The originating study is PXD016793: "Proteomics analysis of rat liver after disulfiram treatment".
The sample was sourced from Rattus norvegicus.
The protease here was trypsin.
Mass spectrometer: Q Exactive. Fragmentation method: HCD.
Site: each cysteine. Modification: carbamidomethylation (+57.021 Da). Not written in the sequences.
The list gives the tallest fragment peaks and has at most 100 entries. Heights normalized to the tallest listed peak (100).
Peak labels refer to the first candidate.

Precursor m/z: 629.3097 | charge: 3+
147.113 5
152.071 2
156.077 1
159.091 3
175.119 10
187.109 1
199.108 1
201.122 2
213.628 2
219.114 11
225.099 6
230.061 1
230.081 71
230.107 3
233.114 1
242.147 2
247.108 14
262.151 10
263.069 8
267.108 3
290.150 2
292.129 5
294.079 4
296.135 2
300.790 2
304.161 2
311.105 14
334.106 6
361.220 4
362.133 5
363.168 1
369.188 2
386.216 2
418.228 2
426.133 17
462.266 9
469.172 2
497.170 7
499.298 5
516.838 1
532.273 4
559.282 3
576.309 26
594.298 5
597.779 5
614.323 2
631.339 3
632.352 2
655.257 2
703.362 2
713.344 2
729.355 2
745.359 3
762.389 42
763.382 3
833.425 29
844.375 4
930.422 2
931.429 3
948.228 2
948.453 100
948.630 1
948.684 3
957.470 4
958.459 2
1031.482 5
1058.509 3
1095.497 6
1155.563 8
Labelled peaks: 175.12 y(1) +R | 386.22 y(3) +PN | 499.30 y(4) +L | 614.32 y(5) +D | 729.36 y(6) +D | 844.38 y(7) +N[Deamidated] | 957.47 y(8) +I | 1058.51 y(9) +T | 1155.56 y(10) +P | 225.10 b(2) +HS | 296.14 b(3) +A | 594.30 b(6) +LGQ | 369.19 y(3)-NH3 | 713.34 b(7)-H2O
Putative peptide: HSALGQHPTIN[Deamidated]DDLPNR (90%)
Modifications: deamidation on N11
Chemical formula: C79H124N26O28
Calculated monoisotopic mass: 1884.9078 Da
Bonds covered: 12 of 16
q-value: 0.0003
Protein match: Flavin-containing monooxygenase 5 (Fmo5, Q8K4C0)
Position in protein: 276-292
Observed mass: 1884.907 Da
Residues whose order the peaks leave open: H1-S2, L4-Q6, P15-N16